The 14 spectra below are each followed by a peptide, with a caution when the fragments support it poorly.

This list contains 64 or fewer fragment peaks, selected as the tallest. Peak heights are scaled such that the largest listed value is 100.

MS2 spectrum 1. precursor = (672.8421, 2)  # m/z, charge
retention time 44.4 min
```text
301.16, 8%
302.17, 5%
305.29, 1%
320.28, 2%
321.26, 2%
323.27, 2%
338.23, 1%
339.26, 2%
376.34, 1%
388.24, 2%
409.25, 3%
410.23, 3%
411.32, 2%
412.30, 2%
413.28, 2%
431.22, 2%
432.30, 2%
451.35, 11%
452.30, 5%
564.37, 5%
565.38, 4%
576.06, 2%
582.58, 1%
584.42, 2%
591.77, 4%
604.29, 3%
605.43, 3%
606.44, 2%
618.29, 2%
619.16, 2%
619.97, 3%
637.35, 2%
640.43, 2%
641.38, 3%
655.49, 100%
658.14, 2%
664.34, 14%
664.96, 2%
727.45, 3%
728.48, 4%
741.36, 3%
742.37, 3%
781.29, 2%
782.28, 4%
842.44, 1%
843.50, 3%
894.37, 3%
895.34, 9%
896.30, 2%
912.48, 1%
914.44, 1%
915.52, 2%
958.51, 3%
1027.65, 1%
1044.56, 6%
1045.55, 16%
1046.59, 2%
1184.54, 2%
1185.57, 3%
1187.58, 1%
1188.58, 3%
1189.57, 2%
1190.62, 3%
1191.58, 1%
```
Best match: YHSDDYIK(+304.21) - 0.99
Mods: a TMTpro tag on K8; Theoretical neutral mass: 1343.6682 Da; Taxon: Homo sapiens
Explained peaks:
301.16,b2
451.35,y1
564.37,y2
618.29,b5
727.45,y3
781.29,b6
894.37,b7
1044.56,y6

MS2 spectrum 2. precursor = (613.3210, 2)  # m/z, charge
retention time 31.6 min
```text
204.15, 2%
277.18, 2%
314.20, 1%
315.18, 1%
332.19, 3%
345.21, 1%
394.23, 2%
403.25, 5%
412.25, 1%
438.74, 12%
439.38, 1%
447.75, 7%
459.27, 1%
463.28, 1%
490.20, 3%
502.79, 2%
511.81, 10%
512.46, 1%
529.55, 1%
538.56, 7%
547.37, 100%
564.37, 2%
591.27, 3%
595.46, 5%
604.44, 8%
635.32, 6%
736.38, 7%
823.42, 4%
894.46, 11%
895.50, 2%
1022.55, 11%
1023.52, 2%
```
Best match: (+304.21)-GTTATSAQAN - 0.99
Mods: a TMTpro tag on the N-terminus; Theoretical neutral mass: 1224.6271 Da; Taxon: Homo sapiens
Explained peaks:
204.15,y2
332.19,y3
403.25,y4
463.28,b2
490.20,y5
547.37,b3-NH3 or b9(2+)
564.37,b3
591.27,y6
604.44,p-H2O(2+)
635.32,b4
736.38,b5
823.42,b6
894.46,b7
895.50,b7 13C
1022.55,b8
1023.52,b8 13C

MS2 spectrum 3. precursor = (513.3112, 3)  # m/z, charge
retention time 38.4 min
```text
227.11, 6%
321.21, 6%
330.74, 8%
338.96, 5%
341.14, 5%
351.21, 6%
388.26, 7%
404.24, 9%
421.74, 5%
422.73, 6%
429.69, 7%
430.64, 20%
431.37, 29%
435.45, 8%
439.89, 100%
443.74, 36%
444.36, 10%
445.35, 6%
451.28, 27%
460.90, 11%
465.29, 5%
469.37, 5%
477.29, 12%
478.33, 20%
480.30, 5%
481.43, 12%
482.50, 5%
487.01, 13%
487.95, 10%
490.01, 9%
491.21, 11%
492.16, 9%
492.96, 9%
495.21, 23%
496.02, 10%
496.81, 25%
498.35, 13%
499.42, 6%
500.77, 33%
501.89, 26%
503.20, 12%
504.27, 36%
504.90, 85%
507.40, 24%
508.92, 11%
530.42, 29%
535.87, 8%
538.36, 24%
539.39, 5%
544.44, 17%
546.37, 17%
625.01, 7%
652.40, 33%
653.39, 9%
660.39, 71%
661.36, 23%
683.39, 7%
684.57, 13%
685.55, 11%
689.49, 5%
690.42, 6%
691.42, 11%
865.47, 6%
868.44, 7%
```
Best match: K(+304.21)INPENSK(+304.21) - 0.70; another sequence or form - 0.30
Explained peaks:
330.74,b3(2+)
439.89,y5(2+)
443.74,b5(2+)
451.28,y1
496.81,y6(2+)
500.77,b6(2+)
507.40,p-H2O(3+)
538.36,y2
539.39,y2 13C
544.44,b7(2+) or y7-H2O(2+)
546.37,b2
652.40,y3
653.39,y3 13C
660.39,b3
661.36,b3 13C

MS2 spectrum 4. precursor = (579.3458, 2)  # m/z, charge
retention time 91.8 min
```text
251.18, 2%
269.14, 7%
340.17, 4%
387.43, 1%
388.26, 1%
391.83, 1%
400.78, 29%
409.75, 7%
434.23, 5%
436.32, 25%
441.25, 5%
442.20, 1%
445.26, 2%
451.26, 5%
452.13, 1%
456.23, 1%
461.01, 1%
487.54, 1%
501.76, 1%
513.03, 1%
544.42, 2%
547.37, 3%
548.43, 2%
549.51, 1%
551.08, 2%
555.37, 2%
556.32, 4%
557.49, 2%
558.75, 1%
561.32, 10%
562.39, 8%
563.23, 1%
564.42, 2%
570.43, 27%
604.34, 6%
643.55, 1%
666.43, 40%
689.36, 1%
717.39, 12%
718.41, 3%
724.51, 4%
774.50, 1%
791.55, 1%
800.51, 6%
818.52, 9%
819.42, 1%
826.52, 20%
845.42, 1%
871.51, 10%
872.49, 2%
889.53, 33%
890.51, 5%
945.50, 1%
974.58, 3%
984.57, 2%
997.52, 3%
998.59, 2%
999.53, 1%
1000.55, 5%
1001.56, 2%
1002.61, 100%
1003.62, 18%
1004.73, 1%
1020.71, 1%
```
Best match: (+304.21)-ELGITALH - 0.99
Mods: a TMTpro tag on the N-terminus; Theoretical neutral mass: 1156.6777 Da; Taxon: Homo sapiens
Explained peaks:
251.18,y2-H2O
269.14,y2
340.17,y3
434.23,b1
441.25,y4
442.20,y4 13C
547.37,b2
570.43,p-H2O(2+)
604.34,b3
717.39,b4
718.41,b4 13C
724.51,y7
800.51,b5-H2O
818.52,b5
819.42,b5 13C
871.51,b6-H2O
872.49,b6-H2O 13C
889.53,b6
890.51,b6 13C
974.58,a7
984.57,b7-H2O
1002.61,b7
1003.62,b7 13C

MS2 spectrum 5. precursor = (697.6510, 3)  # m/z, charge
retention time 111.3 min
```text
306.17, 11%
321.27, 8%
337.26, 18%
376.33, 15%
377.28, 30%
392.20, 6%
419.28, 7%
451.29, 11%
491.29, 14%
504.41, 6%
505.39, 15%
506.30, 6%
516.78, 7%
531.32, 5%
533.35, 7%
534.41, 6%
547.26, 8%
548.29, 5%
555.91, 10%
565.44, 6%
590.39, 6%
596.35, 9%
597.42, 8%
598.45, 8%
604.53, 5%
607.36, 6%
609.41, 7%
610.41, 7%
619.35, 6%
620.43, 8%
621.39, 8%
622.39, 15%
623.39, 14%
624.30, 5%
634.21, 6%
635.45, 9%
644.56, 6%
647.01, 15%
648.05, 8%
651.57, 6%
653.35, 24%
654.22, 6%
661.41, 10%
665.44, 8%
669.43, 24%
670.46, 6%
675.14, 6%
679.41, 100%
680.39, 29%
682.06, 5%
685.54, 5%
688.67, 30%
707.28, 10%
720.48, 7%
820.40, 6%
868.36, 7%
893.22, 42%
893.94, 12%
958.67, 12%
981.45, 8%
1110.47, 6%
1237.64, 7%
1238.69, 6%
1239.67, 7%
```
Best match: (+304.21)-DM(+15.99)GEDLEC(+57.02)LC(+57.02)QIMR via the M+1 peak - 0.90
Mods: a TMTpro tag on the N-terminus, oxidation on M2, carbamidomethylation on C8 and carbamidomethylation on C10; Theoretical neutral mass: 2088.9273 Da; Taxon: Homo sapiens
Explained peaks:
306.17,y2
377.28,b4(2+)
392.20,a1
419.28,y3
547.26,y4
555.91,b7(2+)
596.35,a3
669.43,y10(2+)
707.28,y5
820.40,y6
868.36,b5
893.22,b12(2+)
958.67,b13(2+)
981.45,b6
1110.47,b7

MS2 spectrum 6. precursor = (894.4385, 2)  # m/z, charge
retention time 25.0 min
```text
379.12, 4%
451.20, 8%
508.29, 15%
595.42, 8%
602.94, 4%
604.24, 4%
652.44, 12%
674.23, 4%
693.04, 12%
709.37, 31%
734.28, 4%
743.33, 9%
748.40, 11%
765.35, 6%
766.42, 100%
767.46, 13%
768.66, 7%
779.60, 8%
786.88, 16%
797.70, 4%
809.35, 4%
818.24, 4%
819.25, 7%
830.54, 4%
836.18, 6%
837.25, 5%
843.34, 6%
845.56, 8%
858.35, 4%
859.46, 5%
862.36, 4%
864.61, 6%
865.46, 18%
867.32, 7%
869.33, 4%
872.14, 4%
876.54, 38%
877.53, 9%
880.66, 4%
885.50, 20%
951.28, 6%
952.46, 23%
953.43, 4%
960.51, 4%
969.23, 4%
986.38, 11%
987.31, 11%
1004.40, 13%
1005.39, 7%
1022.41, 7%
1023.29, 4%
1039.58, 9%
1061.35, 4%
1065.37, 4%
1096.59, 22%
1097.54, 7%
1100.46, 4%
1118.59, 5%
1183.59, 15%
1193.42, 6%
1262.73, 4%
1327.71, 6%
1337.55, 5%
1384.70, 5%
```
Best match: TNSTGGSSGSSVGGGSGK(+304.21) - 0.99
Mods: a TMTpro tag on K18; Theoretical neutral mass: 1786.8618 Da; Taxon: Homo sapiens
Explained peaks:
451.20,y1
508.29,y2
595.42,y3
652.44,y4
674.23,b8-H2O
693.04,y14(2+)
709.37,y5
743.33,y15(2+)
748.40,y6-H2O
766.42,y6
767.46,y6 13C
786.88,y16(2+)
818.24,b10-H2O
819.25,b10-NH3
836.18,b10
865.46,y7
885.50,p-H2O(2+)
952.46,y8
953.43,y8 13C
1004.40,b12-H2O
1022.41,b12
1023.29,b12 13C
1039.58,y9
1061.35,b13-H2O
1096.59,y10
1097.54,y10 13C
1118.59,b14-H2O
1183.59,y11
1193.42,b15
1327.71,y13
1337.55,b17
1384.70,y14

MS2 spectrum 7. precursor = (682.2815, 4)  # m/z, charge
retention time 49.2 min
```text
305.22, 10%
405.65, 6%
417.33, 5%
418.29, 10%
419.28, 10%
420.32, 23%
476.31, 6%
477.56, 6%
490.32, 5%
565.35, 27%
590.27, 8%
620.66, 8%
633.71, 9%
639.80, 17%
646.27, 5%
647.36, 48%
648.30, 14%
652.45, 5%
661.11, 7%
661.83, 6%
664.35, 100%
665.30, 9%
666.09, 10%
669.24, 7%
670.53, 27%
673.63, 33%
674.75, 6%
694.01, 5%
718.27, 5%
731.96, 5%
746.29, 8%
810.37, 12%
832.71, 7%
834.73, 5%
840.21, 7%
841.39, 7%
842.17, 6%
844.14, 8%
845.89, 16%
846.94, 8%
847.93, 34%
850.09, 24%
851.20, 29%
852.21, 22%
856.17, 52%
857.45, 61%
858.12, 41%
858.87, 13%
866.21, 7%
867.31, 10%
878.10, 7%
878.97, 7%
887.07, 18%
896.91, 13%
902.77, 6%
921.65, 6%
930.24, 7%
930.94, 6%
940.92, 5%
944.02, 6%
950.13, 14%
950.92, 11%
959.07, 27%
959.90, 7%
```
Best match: no confident match

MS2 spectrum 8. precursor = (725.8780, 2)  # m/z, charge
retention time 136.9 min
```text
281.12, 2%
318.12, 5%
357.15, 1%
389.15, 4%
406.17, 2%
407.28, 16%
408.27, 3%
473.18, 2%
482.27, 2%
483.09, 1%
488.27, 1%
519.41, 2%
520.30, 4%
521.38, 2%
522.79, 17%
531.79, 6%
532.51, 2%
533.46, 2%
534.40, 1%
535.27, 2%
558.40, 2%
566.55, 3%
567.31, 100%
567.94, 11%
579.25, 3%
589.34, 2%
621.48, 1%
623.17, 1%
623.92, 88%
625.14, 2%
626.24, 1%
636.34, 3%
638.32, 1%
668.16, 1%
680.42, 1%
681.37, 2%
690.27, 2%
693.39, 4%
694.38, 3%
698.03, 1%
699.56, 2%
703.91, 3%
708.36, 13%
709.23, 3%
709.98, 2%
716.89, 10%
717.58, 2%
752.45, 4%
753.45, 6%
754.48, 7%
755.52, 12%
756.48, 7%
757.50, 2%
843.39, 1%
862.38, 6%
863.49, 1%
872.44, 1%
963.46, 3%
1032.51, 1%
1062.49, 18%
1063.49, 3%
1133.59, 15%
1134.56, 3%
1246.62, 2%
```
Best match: (+304.21)-NC(+57.02)PWTVALW - 0.90
Mods: a TMTpro tag on the N-terminus and carbamidomethylation on C2; Theoretical neutral mass: 1449.7399 Da; Taxon: Homo sapiens
Explained peaks:
318.12,y2
389.15,y3
579.25,b2
589.34,y5
716.89,p-H2O(2+)
862.38,b4
863.49,b4 13C
963.46,b5
1062.49,b6
1063.49,b6 13C
1133.59,b7
1134.56,b7 13C
1246.62,b8

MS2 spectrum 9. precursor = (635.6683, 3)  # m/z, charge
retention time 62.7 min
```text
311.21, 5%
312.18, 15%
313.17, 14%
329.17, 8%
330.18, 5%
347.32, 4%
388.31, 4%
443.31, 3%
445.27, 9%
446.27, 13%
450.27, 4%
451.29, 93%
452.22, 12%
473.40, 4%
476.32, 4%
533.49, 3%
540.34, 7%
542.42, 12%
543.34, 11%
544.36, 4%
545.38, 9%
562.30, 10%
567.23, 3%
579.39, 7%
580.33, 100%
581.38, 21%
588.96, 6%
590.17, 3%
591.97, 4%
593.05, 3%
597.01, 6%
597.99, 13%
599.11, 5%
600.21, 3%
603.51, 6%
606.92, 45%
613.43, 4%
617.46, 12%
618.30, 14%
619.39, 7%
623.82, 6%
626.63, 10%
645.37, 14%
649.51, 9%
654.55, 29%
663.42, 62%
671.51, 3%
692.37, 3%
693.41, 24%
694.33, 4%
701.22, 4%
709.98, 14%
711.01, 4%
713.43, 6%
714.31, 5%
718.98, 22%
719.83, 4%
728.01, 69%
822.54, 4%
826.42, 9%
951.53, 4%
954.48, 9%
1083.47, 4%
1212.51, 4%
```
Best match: AHTSSTQLQEELEK(+304.21) - 0.99
Mods: a TMTpro tag on K14; Theoretical neutral mass: 1903.9812 Da; Taxon: Homo sapiens
Explained peaks:
347.32,y3(2+)
451.29,y1
452.22,y1 13C
476.32,y5(2+)
540.34,y6(2+)
542.42,b10(2+)
562.30,y2-H2O
567.23,b6-H2O
580.33,y2
581.38,y2 13C
597.01,y7(2+)
597.99,b11-H2O(2+)
606.92,b11(2+)
654.55,b12-H2O(2+)
663.42,b12(2+)
693.41,y3
694.33,y3 13C
713.43,b7
718.98,b13-H2O(2+)
728.01,b13(2+)
822.54,y4
826.42,b8
951.53,y5
954.48,b9
1083.47,b10
1212.51,b11

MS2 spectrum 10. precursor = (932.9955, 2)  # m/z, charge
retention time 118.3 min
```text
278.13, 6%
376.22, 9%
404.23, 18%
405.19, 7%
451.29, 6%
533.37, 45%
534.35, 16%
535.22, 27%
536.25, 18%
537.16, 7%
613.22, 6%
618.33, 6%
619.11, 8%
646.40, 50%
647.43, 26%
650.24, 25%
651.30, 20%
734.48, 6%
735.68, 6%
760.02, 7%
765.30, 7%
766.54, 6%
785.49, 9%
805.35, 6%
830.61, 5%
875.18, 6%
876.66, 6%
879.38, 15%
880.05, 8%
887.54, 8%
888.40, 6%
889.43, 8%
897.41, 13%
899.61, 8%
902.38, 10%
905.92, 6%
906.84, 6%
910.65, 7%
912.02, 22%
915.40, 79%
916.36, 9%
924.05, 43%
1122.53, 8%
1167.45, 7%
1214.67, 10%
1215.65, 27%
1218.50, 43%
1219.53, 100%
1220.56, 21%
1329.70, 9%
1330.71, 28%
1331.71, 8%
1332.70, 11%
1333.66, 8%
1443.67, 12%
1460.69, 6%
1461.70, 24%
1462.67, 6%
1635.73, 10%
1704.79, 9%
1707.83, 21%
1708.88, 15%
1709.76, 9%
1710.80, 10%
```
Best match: (+304.21)-VEIPGSVLDDLC(+57.02)SR via the M+1 peak - 0.99
Mods: a TMTpro tag on the N-terminus and carbamidomethylation on C12; Theoretical neutral mass: 1862.9733 Da; Taxon: Homo sapiens
Explained peaks:
376.22,a1
404.23,b1
533.37,b2
534.35,b2 13C
535.22,y4
618.33,a3
646.40,b3
647.43,b3 13C
650.24,y5
765.30,y6
887.54,b6
1214.67,b9
1218.50,y11
1329.70,b10
1443.67,y13-NH3
1460.69,y13

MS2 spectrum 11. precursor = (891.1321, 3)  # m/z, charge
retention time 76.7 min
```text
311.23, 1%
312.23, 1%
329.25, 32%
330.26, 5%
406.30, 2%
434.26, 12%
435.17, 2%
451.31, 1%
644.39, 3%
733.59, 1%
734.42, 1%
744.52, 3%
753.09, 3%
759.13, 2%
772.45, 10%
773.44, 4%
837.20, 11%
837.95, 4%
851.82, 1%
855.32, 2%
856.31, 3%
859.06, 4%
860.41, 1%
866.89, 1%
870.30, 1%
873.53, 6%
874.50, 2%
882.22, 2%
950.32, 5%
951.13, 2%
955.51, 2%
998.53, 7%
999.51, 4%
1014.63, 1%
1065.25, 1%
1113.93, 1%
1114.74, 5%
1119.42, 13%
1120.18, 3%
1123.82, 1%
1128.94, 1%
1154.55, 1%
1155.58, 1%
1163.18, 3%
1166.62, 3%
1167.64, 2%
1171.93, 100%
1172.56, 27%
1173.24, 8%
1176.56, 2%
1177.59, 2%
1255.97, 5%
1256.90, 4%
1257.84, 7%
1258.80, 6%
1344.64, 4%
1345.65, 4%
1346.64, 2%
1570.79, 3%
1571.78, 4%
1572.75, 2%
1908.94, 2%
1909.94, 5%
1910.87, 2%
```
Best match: (+304.21)-EPLQPEPAPPRPSGPATAEDPGR via the M+1 peak - 0.85; another sequence or form - 0.15
Mods: a TMTpro tag on the N-terminus; Theoretical neutral mass: 2669.3734 Da; Taxon: Homo sapiens
Explained peaks:
329.25,y3
434.26,b1
435.17,b1 13C
753.09,y15(2+)
759.13,b11(2+)
772.45,b4
773.44,b4 13C
837.20,y17(2+)
950.32,y19(2+)
998.53,b6
999.51,b6 13C
1119.42,y22(2+)
1154.55,y12
1166.62,b8
1167.64,b8 13C
1171.93,b20(2+)
1908.94,b16-NH3

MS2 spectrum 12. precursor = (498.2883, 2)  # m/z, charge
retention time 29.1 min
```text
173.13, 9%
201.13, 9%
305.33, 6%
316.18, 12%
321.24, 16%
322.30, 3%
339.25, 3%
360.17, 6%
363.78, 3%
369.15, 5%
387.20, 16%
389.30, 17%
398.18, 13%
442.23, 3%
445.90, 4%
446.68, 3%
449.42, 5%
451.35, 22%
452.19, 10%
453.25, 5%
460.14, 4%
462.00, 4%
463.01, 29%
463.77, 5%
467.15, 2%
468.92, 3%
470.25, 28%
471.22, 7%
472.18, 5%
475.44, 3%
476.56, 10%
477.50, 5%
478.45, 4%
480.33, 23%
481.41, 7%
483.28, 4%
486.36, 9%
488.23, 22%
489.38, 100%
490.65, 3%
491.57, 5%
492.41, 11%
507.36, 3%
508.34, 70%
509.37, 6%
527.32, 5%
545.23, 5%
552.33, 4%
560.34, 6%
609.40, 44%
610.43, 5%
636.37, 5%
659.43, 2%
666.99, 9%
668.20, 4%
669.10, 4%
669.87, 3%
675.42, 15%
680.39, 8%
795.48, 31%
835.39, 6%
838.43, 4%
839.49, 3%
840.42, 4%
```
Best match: TVDATGK(+304.21) - 0.98
Mods: a TMTpro tag on K7; Theoretical neutral mass: 994.5620 Da; Taxon: Homo sapiens
Explained peaks:
173.13,a2
201.13,b2
316.18,b3
369.15,b4-H2O
387.20,b4
389.30,y5-H2O(2+)
398.18,y5(2+)
451.35,y1
470.25,b5-H2O
471.22,b5-H2O 13C
488.23,b5
489.38,p-H2O(2+)
508.34,y2
509.37,y2 13C
527.32,b6-H2O
545.23,b6
609.40,y3
610.43,y3 13C
680.39,y4
795.48,y5

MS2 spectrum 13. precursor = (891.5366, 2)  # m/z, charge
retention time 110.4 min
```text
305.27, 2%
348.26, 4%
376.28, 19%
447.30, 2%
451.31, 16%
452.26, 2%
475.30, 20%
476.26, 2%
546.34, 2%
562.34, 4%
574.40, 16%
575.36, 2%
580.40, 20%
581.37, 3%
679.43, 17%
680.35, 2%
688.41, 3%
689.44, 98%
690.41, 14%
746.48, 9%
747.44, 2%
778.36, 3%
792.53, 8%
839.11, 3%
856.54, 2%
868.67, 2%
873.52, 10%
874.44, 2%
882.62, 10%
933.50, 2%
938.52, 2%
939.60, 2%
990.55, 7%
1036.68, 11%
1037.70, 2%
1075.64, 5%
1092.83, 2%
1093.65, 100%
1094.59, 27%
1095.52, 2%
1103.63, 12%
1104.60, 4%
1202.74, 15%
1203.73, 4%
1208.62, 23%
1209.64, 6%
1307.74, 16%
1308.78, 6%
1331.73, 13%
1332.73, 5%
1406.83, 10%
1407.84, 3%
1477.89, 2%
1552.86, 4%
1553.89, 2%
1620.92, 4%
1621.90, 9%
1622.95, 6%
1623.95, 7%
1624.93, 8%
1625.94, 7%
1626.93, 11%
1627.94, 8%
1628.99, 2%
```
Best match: (+304.21)-AVVDGPFLVEK(+304.21) - 0.99
Mods: a TMTpro tag on the N-terminus and a TMTpro tag on K11; Theoretical neutral mass: 1781.0584 Da; Taxon: Homo sapiens
Explained peaks:
348.26,a1
376.28,b1
447.30,a2
451.31,y1
452.26,y1 13C
475.30,b2
476.26,b2 13C
546.34,a3
562.34,y2-H2O
574.40,b3
575.36,b3 13C
580.40,y2
581.37,y2 13C
679.43,y3
680.35,y3 13C
689.44,b4
690.41,b4 13C
746.48,b5
747.44,b5 13C
792.53,y4
882.62,p-H2O(2+)
939.60,y5
990.55,b7
1036.68,y6
1037.70,y6 13C
1093.65,y7
1094.59,y7 13C
1103.63,b8
1104.60,b8 13C
1202.74,b9
1203.73,b9 13C
1208.62,y8
1209.64,y8 13C
1307.74,y9
1308.78,y9 13C
1331.73,b10
1332.73,b10 13C
1406.83,y10
1407.84,y10 13C

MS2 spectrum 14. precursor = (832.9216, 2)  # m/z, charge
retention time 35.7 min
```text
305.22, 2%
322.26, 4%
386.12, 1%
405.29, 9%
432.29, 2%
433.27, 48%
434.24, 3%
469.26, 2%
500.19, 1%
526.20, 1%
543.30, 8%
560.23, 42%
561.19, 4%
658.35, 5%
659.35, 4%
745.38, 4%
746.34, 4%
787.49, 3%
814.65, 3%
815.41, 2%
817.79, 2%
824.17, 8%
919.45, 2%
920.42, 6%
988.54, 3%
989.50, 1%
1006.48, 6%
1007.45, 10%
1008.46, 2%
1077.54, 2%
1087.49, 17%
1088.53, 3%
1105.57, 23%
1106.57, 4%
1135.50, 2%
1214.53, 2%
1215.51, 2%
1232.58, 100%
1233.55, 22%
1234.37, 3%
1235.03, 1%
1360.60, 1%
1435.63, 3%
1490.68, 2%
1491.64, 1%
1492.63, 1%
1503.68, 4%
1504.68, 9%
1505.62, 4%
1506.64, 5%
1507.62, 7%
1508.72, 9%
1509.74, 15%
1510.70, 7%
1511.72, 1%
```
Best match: (+304.21)-QPQSSSSVPC(+57.02)QR - 0.99
Mods: a TMTpro tag on the N-terminus and carbamidomethylation on C10; Theoretical neutral mass: 1663.8273 Da; Taxon: Homo sapiens
Explained peaks:
405.29,a1
433.27,b1
434.24,b1 13C
543.30,y4-NH3
560.23,y4
561.19,y4 13C
658.35,b3
659.35,y5
745.38,b4
746.34,y6
919.45,b6
920.42,y8
988.54,b7-H2O
1006.48,b7
1007.45,y9
1008.46,y9 13C
1087.49,b8-H2O
1105.57,b8
1106.57,b8 13C
1214.53,y11-H2O
1232.58,y11
1233.55,y11 13C
1490.68,b11
1491.64,b11 13C

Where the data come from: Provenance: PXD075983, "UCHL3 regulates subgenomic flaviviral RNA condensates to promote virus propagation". Sample species: Homo sapiens. Biotin-labelled proteins captured on streptavidin magnetic beads, eluted by boiling, digested, TMT labelled, peptides fractionated; LC-MS/MS on Q Exactive Orbitrap. Recorded for this sample: strain: HEK293; material: streptavidin pulldown of cell lysate; extract: biotinylated proteins (BASU proximity labelling, streptavidin enrichment); mixed conditions: ZIKV sfRNA-BoxB or control RNA motif, Zika virus or mock infection. The protease here was trypsin. Setup: Q Exactive HF, CID. Fragment m/z values are accurate only to about 0.5.